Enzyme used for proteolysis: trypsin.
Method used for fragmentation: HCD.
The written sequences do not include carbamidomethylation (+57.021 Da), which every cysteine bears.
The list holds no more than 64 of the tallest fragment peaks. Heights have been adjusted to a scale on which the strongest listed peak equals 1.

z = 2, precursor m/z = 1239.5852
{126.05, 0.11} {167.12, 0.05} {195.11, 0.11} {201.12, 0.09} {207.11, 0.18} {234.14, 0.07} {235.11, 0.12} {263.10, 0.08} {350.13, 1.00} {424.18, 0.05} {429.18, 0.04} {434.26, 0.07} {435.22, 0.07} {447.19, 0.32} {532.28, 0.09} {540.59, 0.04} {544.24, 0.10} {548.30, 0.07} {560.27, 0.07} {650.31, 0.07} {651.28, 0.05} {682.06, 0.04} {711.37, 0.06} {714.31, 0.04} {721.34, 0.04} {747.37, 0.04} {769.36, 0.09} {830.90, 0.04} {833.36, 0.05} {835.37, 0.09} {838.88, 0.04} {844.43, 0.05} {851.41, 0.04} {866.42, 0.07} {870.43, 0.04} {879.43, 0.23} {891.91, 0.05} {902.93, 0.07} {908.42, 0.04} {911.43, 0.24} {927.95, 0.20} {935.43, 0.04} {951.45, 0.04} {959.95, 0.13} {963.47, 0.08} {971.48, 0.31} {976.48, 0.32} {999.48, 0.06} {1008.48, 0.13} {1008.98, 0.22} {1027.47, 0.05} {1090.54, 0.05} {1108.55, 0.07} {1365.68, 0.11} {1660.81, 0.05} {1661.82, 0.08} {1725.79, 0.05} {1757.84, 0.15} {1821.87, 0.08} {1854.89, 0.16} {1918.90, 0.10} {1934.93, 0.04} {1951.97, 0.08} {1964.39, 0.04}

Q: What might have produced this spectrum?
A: SFDIPPPPM[Oxidation]DEKHPYYNSISK (prob. 0.99)

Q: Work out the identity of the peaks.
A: {"b3": 350.13, "y17-CH4SO++": 976.48, "y8": 971.48, "y15++": 911.43, "y15-CH4SO++": 879.43, "y17++ iso1": 1008.98, "y16-CH4SO++": 927.95, "a2": 207.11, "y15-CH4SO": 1757.84, "y16++": 959.95, "y17++": 1008.48, "b2": 235.11, "int(PP)": 195.11, "y11": 1365.68, "y16": 1918.90, "a5": 532.28, "int(SI)": 201.12, "int(FD)": 263.10, "y4": 434.26, "y9": 1108.55, "y5": 548.30, "b5": 560.27, "y2": 234.14, "y17-H2O++": 999.48, "y6": 711.37, "int(PPPPM[Oxidation]D)": 651.28, "int(PYY)": 424.18, "y9-H2O": 1090.54, "int(PP-CO)": 167.12, "y16-NH3++": 951.45, "int(PPM[Oxidation]DEK)": 714.31}

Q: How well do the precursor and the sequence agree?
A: Using the theoretical m/z of 1239.5859, one obtains an error of -0.6 ppm.